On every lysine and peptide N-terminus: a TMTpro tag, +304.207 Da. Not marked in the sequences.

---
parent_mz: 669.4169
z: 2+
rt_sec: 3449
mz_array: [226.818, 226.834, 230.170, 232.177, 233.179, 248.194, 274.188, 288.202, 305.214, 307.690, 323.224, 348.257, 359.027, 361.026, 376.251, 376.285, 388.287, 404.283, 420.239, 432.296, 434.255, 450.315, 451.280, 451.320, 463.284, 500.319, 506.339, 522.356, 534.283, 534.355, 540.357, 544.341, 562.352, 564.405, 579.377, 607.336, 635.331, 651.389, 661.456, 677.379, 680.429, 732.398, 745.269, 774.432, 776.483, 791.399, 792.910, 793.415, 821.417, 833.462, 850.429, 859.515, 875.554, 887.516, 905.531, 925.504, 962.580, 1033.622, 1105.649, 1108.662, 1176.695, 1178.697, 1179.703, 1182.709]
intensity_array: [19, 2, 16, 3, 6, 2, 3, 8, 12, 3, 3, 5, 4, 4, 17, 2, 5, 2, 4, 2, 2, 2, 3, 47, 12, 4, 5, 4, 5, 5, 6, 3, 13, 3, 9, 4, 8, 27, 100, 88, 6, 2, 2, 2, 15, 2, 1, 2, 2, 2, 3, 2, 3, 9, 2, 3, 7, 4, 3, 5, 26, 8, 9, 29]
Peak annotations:
- 451.32: y1
- 564.41: y2
- 661.46: y3
- 776.48: y4
- 875.55: y5
- 962.58: y6
- 376.25: b1
- 463.28: b2
- 562.35: b3
- 677.38: b4
- 774.43: b5
- 887.52: b6
- 544.34: b3-H2O
- 348.26: a1
- 534.36: a3
- 859.52: a6
- 305.21: whole tag
Peptide: ASVDPLK
ID confidence: almost certain, 99%
PTMs: only the fixed ones; Chemical formula: C48[13C]14H106N10[15N]4O17; Calculated monoisotopic mass: 1336.8211 Da; Precursor error: -1.4 ppm; Intensity explained: 55%; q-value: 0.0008; Source protein: Acetyl-CoA hydrolase/transferase family protein (Bd1620, Q6MMK7); Protein positions: 53-59; Organism: Bdellovibrio bacteriovorus; Neutral mass: 1336.819 Da; Order taken from the database: none

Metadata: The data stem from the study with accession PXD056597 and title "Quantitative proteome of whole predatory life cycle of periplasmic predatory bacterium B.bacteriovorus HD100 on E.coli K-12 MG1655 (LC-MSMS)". Derived from Bdellovibrio bacteriovorus HD100. Sample details: strain: HD100 and K-12 MG1655; material: cell pellet; genotype: wild type; medium: Ca/HEPES buffer. Proteins were cut into peptides with trypsin. Instrument = Orbitrap Fusion Lumos.